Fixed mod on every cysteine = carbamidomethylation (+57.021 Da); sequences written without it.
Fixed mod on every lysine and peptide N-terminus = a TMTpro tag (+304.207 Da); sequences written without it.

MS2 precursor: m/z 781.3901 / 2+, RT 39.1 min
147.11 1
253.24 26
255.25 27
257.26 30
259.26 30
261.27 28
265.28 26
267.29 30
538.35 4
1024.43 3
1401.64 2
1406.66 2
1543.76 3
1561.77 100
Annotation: y2 = 538.35; b8 = 1024.43; prec = 1561.77
Peptide: CSGGDGADSK (confidence 0.60); else something unlisted (confidence 0.40)
Measured neutral mass: 1560.766 Da

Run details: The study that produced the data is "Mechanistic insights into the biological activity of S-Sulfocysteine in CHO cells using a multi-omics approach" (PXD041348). Sampled organism(s): Cricetulus griseus. Sample conditions: run type: fraction series; strain: CHO-K1 GS; material: cells; extract: tryptic peptides, high pH reversed-phase fraction; fraction: fraction 1. Peptides were produced with trypsin as the protease. The instrument in this experiment was timsTOF Pro.